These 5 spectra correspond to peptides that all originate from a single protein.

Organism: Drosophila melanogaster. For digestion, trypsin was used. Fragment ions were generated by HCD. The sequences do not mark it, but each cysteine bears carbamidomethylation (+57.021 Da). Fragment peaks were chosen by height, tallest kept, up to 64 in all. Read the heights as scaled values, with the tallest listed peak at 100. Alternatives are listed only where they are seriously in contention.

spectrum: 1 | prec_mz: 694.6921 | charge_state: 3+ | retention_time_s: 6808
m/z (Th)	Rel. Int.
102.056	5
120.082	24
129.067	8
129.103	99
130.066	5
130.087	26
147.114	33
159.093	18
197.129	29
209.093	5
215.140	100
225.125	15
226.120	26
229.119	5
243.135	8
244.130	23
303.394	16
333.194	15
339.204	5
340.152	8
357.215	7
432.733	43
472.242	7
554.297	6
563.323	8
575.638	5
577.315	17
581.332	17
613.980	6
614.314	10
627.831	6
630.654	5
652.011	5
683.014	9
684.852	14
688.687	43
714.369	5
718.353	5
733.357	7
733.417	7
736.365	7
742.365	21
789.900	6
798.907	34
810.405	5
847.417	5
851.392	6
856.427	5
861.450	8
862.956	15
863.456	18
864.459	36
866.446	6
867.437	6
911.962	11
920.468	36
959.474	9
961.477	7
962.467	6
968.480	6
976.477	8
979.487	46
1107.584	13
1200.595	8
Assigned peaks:
147.114,y1
333.194,y2
577.315,y4
733.417,y5
864.459,y6
432.733,y6++
979.487,y7
1107.584,y8
554.297,y8++
627.831,y9++
684.852,y10++
742.365,y11++
798.907,y12++
862.956,y13++
575.638,y13+++
920.468,y14++
613.980,y14+++
243.135,b2
714.369,b6
968.480,b15++
129.103,y1-H2O
130.087,y1-NH3
961.477,y7-H2O
962.467,y7-NH3
733.357,y11-H2O++
789.900,y12-H2O++
911.962,y14-NH3++
225.125,b2-H2O
340.152,b3-H2O
581.332,b5-H2O
810.405,b7-H2O
1200.595,b10-H2O
959.474,b15-H2O++
102.056,a1
215.140,a2
688.687,p-H2O+++
229.119,ID internal
244.130,DK internal
357.215,IDK internal
472.242,DKLD internal
120.082,F immonium
159.093,W immonium
614.314,y14+++ 13C
863.456,y13++ 13C
Matches: {"EIDKLDNFKDMRPFWK": "very high, 99%"}

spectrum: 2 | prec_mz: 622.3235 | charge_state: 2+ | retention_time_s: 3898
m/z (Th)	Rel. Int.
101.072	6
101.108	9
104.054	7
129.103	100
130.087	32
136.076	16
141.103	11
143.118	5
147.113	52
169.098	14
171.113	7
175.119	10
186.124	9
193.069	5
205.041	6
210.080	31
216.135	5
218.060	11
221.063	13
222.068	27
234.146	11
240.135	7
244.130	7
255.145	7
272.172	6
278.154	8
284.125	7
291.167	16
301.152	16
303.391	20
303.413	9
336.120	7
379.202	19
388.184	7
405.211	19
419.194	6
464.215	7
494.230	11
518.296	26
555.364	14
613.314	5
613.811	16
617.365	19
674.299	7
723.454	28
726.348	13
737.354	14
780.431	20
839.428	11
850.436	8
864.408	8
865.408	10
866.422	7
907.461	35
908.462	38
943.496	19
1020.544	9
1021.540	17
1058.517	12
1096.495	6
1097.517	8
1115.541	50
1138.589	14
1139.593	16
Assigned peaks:
147.113,y1
234.146,y2
291.167,y3
405.211,y4
518.296,y5
617.365,y6
780.431,y7
943.496,y8
1058.517,y9
1115.541,y10
186.124,b2
301.152,b3
464.215,b4
726.348,b6
839.428,b7
129.103,y1-H2O
130.087,y1-NH3
216.135,y2-H2O
388.184,y4-NH3
169.098,b2-NH3
284.125,b3-NH3
101.108,a1
613.314,p-H2O++
613.811,p-NH3++
336.120,GDY internal
136.076,Y immonium
Matches: {"KGDYYVLNGSK": "very high, 99%"}

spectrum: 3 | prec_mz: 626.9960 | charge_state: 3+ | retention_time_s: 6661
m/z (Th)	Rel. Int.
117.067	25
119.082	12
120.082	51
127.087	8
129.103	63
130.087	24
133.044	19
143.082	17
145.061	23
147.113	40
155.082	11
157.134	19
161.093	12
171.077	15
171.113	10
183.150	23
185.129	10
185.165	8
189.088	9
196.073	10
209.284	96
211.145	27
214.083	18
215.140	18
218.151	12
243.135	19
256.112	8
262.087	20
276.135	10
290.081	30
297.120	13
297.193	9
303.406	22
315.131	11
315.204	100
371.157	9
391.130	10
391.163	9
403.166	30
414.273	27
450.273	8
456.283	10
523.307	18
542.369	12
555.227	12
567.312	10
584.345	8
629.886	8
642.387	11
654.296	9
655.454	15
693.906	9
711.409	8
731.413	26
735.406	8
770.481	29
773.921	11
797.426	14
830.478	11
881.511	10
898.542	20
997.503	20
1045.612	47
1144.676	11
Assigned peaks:
147.113,y1
218.151,y2
315.204,y3
414.273,y4
542.369,y5
655.454,y6
770.481,y7
898.542,y8
1045.612,y9
523.307,y9++
1144.676,y10
693.906,y12++
773.921,y13++
145.061,b2
129.103,y1-H2O
130.087,y1-NH3
297.193,y3-H2O
881.511,y8-NH3
214.083,b3-H2O
315.131,b4-H2O
117.067,a2
161.093,ST-CO internal
171.077,ST-H2O internal
189.088,ST internal
215.140,EL-CO internal
243.135,EL internal
262.087,TC internal
276.135,FQ internal
290.081,CE internal
391.130,TCE internal
391.163,FQD internal
403.166,CEL internal
456.283,DLKV internal
120.082,F immonium
133.044,C(cam) immonium
Matches: {"GSSTCELVFQDLKVPAK": "very high, 99%"}

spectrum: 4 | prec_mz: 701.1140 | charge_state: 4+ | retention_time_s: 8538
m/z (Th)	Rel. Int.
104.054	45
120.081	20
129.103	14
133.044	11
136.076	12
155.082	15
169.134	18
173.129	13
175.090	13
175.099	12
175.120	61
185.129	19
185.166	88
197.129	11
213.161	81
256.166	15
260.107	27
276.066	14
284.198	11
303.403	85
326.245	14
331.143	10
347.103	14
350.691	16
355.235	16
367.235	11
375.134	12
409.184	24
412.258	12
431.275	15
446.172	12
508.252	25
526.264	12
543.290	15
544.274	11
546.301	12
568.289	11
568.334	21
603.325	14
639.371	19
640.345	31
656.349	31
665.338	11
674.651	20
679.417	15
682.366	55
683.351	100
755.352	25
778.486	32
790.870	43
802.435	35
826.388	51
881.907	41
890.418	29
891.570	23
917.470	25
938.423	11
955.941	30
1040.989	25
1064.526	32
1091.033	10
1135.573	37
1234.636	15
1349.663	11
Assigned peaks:
431.275,y3
568.334,y4
639.371,y5
802.435,y6
917.470,y7
1064.526,y8
1135.573,y9
568.289,y9++
1234.636,y10
1349.663,y11
755.352,y12++
790.870,y13++
826.388,y14++
890.418,y15++
955.941,y16++
1040.989,y18++
213.161,b2
326.245,b3
778.486,b9
891.570,b10
129.103,y1-H2O
881.907,y15-NH3++
185.166,a2
155.082,GP internal
169.134,PV-CO internal
185.129,LA internal
197.129,PV internal
256.166,LAA internal
260.107,MQ internal
276.066,CD internal
284.198,VLA internal
331.143,MQA internal
347.103,ACD internal
355.235,VLAA internal
367.235,PVGL internal
375.134,CDV internal
446.172,ACDV internal
104.054,M immonium
120.081,F immonium
133.044,C(cam) immonium
136.076,Y immonium
Matches: {"LVLAAGPVGLMQAACDVAFDYAHQRK": "very high, 99%"}

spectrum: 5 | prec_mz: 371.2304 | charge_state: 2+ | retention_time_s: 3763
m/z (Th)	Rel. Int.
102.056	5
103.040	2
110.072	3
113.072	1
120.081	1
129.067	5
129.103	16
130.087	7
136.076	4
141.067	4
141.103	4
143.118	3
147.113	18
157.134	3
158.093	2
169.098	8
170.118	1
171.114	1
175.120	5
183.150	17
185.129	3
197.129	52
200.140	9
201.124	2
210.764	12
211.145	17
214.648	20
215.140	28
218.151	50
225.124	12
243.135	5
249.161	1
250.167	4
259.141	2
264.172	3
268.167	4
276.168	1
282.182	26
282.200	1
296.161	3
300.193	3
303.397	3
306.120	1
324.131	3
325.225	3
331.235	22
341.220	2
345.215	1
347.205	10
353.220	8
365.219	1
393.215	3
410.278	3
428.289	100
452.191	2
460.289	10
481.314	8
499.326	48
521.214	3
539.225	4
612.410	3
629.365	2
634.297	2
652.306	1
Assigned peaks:
147.113,y1
218.151,y2
331.235,y3
428.289,y4
214.648,y4++
499.326,y5
250.167,y5++
612.410,y6
243.135,b2
129.103,y1-H2O
130.087,y1-NH3
200.140,y2-H2O
201.124,y2-NH3
410.278,y4-H2O
225.124,b2-H2O
296.161,b3-H2O
393.215,b4-H2O
102.056,a1
215.140,a2
141.103,AP-CO internal
157.134,LA-CO internal
169.098,AP internal
183.150,PL-CO internal
185.129,LA internal
211.145,PL internal
282.182,LAP internal
353.220,APLA internal
Matches: {"ELAPLAK": "very high, 99%"}
Probable second peptide in the scan: DAHQSLLATR, 3+, precursor 371.20. Ions: y1 175.120, y2 276.168, b3 324.131, y3 347.205, b4 452.191, y4 460.289, b5 539.225, b6 652.306

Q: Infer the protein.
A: Isovaleryl-CoA dehydrogenase, mitochondrial (Ivd, Q9VSL9).

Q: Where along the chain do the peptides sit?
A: ELAPLAK (57-63), EIDKLDNFKDMRPFWK (64-79), KGDYYVLNGSK (180-190), GSSTCELVFQDLKVPAK (244-260), LVLAAGPVGLMQAACDVAFDYAHQRK (282-307).

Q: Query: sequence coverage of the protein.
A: 18% (77 of 420 residues).